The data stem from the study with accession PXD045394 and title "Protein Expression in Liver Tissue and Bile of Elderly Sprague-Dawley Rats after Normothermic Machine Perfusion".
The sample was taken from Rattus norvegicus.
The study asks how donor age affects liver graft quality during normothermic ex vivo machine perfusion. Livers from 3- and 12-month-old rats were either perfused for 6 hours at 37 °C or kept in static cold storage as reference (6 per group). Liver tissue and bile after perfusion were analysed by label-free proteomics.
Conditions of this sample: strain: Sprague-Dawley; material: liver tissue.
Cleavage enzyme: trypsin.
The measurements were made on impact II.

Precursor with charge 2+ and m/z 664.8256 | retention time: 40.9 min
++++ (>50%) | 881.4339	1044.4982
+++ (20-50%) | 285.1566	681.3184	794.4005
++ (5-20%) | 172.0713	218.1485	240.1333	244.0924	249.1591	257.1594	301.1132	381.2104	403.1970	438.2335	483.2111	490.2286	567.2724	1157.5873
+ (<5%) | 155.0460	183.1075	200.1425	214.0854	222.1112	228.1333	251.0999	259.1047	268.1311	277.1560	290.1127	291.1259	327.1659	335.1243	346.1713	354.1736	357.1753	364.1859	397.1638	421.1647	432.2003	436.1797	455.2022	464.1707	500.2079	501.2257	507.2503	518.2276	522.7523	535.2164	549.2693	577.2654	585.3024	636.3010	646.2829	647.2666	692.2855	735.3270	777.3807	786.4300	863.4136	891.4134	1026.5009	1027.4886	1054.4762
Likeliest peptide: GNIYSINEGYAK
Reliability: secure, 99%
Mods: none | Molecular formula: C59H89N15O20 | Calculated monoisotopic mass: 1327.6408 Da | Explained intensity: 78% | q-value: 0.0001 | Protein: Fructose-1,6-bisphosphatase 1 (Fbp1, P19112) | Measured neutral mass: 1327.637 Da
Peak identities:
155.0460 → b(2)-NH3
172.0713 → b(2)
218.1485 → y(2)
228.1333 → int(NI)
244.0924 → int(NE)
249.1591 → int(IY-CO)
251.0999 → int(YS)
257.1594 → a(3)
268.1311 → b(3)-NH3
277.1560 → int(IY)
285.1566 → b(3)
301.1132 → int(NEG)
357.1753 → int(INE)
364.1859 → y(3)-NH3
381.2104 → y(3)
438.2335 → y(4)
518.2276 → b(5)-NH3
522.7523 → y(9) 2+
549.2693 → y(5)-H2O
567.2724 → y(5)
681.3184 → y(6)
777.3807 → y(7)-NH3
794.4005 → y(7)
863.4136 → y(8)-H2O
881.4339 → y(8)
891.4134 → b(8)
1044.4982 → y(9)
1157.5873 → y(10)